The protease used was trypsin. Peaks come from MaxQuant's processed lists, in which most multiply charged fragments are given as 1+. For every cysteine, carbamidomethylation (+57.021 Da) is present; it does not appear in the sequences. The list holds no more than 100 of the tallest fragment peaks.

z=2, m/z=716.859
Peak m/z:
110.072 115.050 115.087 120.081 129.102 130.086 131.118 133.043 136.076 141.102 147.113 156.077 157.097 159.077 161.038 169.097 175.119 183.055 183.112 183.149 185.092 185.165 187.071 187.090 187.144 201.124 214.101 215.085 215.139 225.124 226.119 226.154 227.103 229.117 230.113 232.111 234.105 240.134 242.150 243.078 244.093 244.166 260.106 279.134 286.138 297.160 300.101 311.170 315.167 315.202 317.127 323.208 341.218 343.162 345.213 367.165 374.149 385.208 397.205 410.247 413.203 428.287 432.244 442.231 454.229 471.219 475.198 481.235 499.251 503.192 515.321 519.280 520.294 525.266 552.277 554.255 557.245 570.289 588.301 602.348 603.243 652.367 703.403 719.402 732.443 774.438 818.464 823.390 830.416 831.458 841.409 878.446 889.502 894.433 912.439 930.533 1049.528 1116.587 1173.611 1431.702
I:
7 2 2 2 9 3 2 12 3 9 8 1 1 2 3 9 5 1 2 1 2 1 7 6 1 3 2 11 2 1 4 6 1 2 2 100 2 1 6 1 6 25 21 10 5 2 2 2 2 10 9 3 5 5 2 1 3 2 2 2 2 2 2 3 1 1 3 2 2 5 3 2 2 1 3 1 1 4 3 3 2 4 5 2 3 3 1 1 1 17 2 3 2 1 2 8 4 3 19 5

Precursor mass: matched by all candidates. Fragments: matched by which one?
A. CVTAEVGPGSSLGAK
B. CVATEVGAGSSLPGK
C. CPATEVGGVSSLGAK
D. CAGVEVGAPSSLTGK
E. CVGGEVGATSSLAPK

Best fit: E
Matched b and y ions per candidate: 3 for A, 3 for B, 1 for C, 1 for D and 16 for E.

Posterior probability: 99%
Fragment ions: 147.113 -> y1+; 244.166 -> y2+; 315.202 -> y3+; 428.287 -> y4+; 515.321 -> y5+; 602.348 -> y6+; 703.403 -> y7+; 774.438 -> y8+; 831.458 -> y9+; 930.533 -> y10+; 1116.587 -> y12+; 1173.611 -> y13+; 260.106 -> b2+; 317.127 -> b3+; 374.149 -> b4+; 503.192 -> b5+; 129.102 -> y1-H2O+; 130.086 -> y1-NH3+; 226.154 -> y2-H2O+; 133.043 -> a1+; 232.111 -> a2+; 475.198 -> a5+; 115.050 -> int GG; 141.102 -> int AP-CO; 157.097 -> int VG; 159.077 -> int GE-CO; 169.097 -> int AP; 183.112 -> int SL-H2O; 187.071 -> int GE; 201.124 -> int SL; 229.117 -> int EV; 230.113 -> int GAT; 244.093 -> int GGE; 286.138 -> int GEV; 343.162 -> int VGGE